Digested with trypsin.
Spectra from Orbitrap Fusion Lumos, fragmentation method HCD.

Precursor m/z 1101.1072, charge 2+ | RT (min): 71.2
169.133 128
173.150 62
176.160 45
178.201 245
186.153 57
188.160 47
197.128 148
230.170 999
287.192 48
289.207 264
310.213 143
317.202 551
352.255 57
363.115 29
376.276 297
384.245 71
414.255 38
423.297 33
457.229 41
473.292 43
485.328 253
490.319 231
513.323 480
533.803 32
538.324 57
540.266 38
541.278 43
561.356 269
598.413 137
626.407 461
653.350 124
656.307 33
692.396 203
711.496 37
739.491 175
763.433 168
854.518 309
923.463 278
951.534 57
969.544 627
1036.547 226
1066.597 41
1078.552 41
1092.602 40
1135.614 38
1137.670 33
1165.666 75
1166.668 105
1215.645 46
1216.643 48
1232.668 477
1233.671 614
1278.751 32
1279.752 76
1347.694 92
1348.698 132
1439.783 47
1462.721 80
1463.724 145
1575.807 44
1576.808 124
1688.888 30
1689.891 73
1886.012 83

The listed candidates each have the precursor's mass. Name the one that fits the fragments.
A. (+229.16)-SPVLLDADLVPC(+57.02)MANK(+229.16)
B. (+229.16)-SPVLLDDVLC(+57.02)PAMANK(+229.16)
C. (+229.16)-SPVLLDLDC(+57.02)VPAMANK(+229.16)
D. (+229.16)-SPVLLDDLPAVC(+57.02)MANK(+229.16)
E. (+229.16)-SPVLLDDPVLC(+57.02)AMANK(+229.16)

Which one? E, (+229.16)-SPVLLDDPVLC(+57.02)AMANK(+229.16).

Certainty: 0.99
Peak identities: 376.276 = y1, 490.319 = y2, 561.356 = y3, 692.396 = y4, 763.433 = y5, 923.463 = y6, 1036.547 = y7, 1135.614 = y8, 1232.668 = y9, 1347.694 = y10, 1462.721 = y11, 1575.807 = y12, 1688.888 = y13, 317.202 = b1, 414.255 = b2, 513.323 = b3, 626.407 = b4, 739.491 = b5, 854.518 = b6, 969.544 = b7, 1066.597 = b8, 1165.666 = b9, 1278.751 = b10, 473.292 = y2-NH3, 1215.645 = y9-NH3, 951.534 = b7-H2O, 289.207 = a1, 485.328 = a3, 598.413 = a4, 711.496 = a5, 1137.670 = a9, 1092.602 = parent-NH3++, 169.133 = int PV-CO, 197.128 = int PV, 310.213 = int PVL, 363.115 = int C(+57.02)AM, 423.297 = int PVLL, 457.229 = int LLDD, 538.324 = int PVLLD, 541.278 = int PVLC(+57.02)A, 653.350 = int PVLLDD, 230.170 = whole tag, 1166.668 = b9 iso1, 1216.643 = y9-NH3 iso1, 1233.671 = y9 iso1, 1348.698 = y10 iso1